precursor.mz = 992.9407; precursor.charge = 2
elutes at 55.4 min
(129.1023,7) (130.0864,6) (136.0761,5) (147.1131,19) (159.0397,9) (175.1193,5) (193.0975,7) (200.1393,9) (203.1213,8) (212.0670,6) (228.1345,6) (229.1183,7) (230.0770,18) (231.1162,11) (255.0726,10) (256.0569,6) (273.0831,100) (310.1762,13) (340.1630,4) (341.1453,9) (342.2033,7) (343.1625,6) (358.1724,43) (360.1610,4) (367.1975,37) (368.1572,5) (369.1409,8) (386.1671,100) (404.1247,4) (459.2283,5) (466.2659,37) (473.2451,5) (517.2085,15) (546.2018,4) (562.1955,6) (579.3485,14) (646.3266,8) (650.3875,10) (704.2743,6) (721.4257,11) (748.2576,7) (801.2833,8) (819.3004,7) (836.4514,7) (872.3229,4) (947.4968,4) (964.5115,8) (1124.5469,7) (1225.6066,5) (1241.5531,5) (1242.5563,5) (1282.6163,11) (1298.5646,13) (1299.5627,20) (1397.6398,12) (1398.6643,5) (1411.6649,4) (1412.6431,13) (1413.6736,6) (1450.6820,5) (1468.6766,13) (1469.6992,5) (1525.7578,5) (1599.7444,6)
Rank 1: (carb)-DNLMADGTC(cam)QDAAIVGYK (99%)
Chemical formula: C81H129N23O31S2 | Theoretical neutral mass: 1983.8666 Da | Bond coverage: 16 of 17 | Protein: Profilin-1 (PFN1, P07737) | Protein's organism: Homo sapiens | Neutral mass: 1983.867 Da | Residues the ladder does not order: G7-T8
Assignments: 129.1023 is y1-H2O, 130.0864 is y1-NH3, 136.0761 is immonium Y, 147.1131 is y1, 159.0397 is b1, 200.1393 is NL-CO internal, 228.1345 is NL internal, 255.0726 is b2-H2O, 256.0569 is b2-NH3, 273.0831 is b2, 310.1762 is y2, 358.1724 is a3, 367.1975 is y3, 368.1572 is b3-H2O, 369.1409 is b3-NH3, 386.1671 is b3, 404.1247 is C(cam)QD internal, 466.2659 is y4, 517.2085 is b4, 579.3485 is y5, 650.3875 is y6, 721.4257 is y7, 836.4514 is y8, 964.5115 is y9, 1124.5469 is y10, 1282.6163 is y12, 1397.6398 is y13, 1468.6766 is y14

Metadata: The sample is from Homo sapiens. Sample details: clinical group: histologically normal; time: adult; material: monocytes; extract: basic reversed-phase peptide fractionation; method: basic reversed-phase fractionation, LTQ Orbitrap Elite; fraction: 22. Peptide fragmentation: HCD.